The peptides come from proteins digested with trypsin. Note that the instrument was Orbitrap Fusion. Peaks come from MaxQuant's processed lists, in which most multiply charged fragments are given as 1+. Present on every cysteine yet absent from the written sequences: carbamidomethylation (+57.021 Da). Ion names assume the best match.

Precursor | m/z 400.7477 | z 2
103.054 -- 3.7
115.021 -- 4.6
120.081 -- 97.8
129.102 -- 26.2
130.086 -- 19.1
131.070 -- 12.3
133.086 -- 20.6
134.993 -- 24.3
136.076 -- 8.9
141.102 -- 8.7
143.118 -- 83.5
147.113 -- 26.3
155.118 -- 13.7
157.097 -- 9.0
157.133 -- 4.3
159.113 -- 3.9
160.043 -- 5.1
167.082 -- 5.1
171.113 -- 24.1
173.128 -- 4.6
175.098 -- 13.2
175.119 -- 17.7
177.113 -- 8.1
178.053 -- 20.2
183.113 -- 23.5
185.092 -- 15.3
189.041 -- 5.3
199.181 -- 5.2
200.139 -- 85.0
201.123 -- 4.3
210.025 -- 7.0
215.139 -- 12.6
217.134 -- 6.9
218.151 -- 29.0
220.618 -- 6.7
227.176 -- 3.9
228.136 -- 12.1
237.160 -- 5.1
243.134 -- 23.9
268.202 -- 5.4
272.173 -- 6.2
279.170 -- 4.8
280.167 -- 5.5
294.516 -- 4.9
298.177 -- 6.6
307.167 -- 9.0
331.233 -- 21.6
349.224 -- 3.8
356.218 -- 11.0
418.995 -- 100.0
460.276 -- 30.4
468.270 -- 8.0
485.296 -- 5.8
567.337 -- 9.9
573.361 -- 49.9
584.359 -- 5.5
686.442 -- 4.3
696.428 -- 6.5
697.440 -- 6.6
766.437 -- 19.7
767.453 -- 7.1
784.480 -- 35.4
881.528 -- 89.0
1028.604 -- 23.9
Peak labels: 129.102 is y1-H2O, 130.086 is y1-NH3, 147.113 is y1, 200.139 is a2, 201.123 is y2-NH3, 218.151 is y2, 228.136 is b2, 331.233 is y3, 356.218 is LLE internal, 460.276 is y4, 573.361 is y5, 686.442 is y6
Suggested sequence: NLLELAK (confidence 0.90); or NILEALK (confidence 0.05)
Different peptides fit this precursor.
Explained intensity: 27%
Bonds covered: 6 of 6
Neutral mass: 799.481 Da
Stretches of unproven order: none